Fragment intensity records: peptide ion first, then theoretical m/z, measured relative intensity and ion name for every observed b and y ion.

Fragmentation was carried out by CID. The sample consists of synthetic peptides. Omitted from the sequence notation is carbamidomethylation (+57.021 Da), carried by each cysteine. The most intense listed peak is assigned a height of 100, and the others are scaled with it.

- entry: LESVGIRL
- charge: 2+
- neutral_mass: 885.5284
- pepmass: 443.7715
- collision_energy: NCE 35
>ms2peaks
132.102 6 [y1]
243.134 54 [b2]
288.203 11 [y2]
322.708 2 [y6++]
330.166 16 [b3]
378.224 39 [b7++]
387.229 8 [y7++]
401.287 14 [y3]
429.234 18 [b4]
458.309 37 [y4]
486.256 2 [b5]
557.377 11 [y5]
599.340 28 [b6]
644.409 100 [y6]
755.441 21 [b7]
773.452 6 [y7]

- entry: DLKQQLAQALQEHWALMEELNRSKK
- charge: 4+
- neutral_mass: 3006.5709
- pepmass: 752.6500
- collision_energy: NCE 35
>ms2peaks
357.213 3 [b3]
437.759 7 [y7++]
485.272 17 [b4]
498.777 17 [b9++]
502.280 3 [y8++]
547.956 10 [y13+++]
555.319 3 [b10++]
613.330 13 [b5]
624.342 10 [y10++]
632.384 10 [y5]
633.656 3 [y15+++]
659.861 17 [y11++]
669.016 3 [b17+++]
671.351 33 [y16+++]
695.030 10 [y17+++]
726.414 37 [b6]
737.716 17 [y18+++]
745.468 3 [y6]
761.395 17 [y19+++]
797.452 10 [b7]
799.090 13 [y20+++]
821.430 53 [y13++]
830.753 23 [b21+++]
841.776 37 [y21+++]
845.439 10 [b14++]
874.510 13 [y7]
880.958 13 [b15++]
882.787 13 [b22+++]
884.462 77 [y22+++]
885.951 63 [y14++]
911.797 20 [b23+++]
925.510 7 [b8]
927.161 37 [y23+++]
937.500 20 [b16++]
949.981 100 [y15++]
954.496 93 [b24+++]
996.547 13 [b9]
1003.020 3 [b17++]
1003.553 13 [y8]
1006.523 83 [y16++]
1042.041 93 [y17++]
1067.541 10 [b18++]
1106.071 40 [y18++]
1109.631 3 [b10]
1132.062 3 [b19++]
1134.594 7 [y9]
1141.589 33 [y19++]
1198.131 20 [y20++]
1245.626 7 [b21++]
1262.161 3 [y21++]

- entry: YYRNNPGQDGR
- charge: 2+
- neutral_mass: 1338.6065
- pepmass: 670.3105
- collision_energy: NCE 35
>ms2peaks
232.140 52 [y2]
327.134 1 [b2]
347.167 2 [y3]
475.226 1 [y4]
483.235 8 [b3]
507.247 3 [y9++]
532.247 3 [y5]
588.779 2 [y10++]
597.278 4 [b4]
629.300 28 [y6]
711.321 20 [b5]
743.343 6 [y7]
857.386 15 [y8]
865.395 3 [b7]
993.454 5 [b8]
1108.481 100 [b9]
1165.502 4 [b10]

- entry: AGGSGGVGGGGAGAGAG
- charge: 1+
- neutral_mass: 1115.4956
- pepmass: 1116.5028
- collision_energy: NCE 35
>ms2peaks
517.237 8 [y8]
574.258 15 [y9]
600.274 4 [b9]
631.279 71 [y10]
657.295 6 [b10]
714.317 8 [b11]
730.348 13 [y11]
785.354 35 [b12]
787.369 23 [y12]
842.375 12 [b13]
844.391 31 [y13]
913.412 65 [b14]
931.423 17 [y14]
970.434 33 [b15]
988.444 52 [y15]
1041.471 100 [b16]
1045.466 10 [y16]

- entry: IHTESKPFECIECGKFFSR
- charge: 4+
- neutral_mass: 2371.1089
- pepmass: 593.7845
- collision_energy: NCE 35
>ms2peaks
251.150 12 [b2]
409.219 2 [y3]
451.221 9 [y7++]
481.241 1 [b4]
515.742 1 [y8++]
535.269 1 [b9++]
556.288 6 [y4]
559.590 17 [y13+++]
568.273 2 [b5]
572.284 3 [y9++]
602.289 2 [y14+++]
606.283 1 [b15+++]
631.299 12 [y15+++]
652.300 5 [y10++]
674.313 5 [y16+++]
684.383 1 [y5]
696.367 3 [b6]
704.329 1 [b17+++]
707.996 100 [y17+++]
716.821 4 [y11++]
736.348 1 [b12++]
753.682 3 [y18+++]
790.355 3 [y12++]
838.882 15 [y13++]
901.435 1 [y7]
946.445 2 [y15++]

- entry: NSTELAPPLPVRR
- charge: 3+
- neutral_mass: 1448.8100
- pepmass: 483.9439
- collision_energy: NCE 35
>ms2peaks
202.082 10 [b2]
303.130 2 [b3]
417.769 24 [y7++]
432.173 6 [b4]
453.288 39 [y8++]
509.830 51 [y9++]
527.341 2 [y4]
545.257 4 [b5]
574.351 31 [y10++]
616.294 8 [b6]
624.875 100 [y11++]
668.391 4 [y12++]

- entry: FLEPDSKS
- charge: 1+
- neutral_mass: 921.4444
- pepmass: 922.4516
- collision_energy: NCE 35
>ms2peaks
321.177 11 [y3]
390.202 6 [b3]
436.204 2 [y4]
533.257 100 [y5]
602.282 9 [b5]
662.299 10 [y6]
689.314 28 [b6]
775.383 3 [y7]
817.409 69 [b7]

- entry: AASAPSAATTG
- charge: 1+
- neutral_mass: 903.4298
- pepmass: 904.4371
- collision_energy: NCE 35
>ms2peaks
398.203 2 [b5]
485.235 4 [b6]
556.273 13 [b7]
604.294 100 [y7]
627.310 20 [b8]
675.331 17 [y8]
728.357 24 [b9]
762.363 13 [y9]
829.405 31 [b10]
833.400 2 [y10]

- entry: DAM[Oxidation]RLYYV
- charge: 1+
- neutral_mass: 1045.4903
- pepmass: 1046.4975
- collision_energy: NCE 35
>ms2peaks
490.208 3 [b4]
557.297 1 [y4]
603.292 2 [b5]
713.398 4 [y5]
766.355 4 [b6]
860.433 4 [y6]
929.419 17 [b7]
931.471 100 [y7]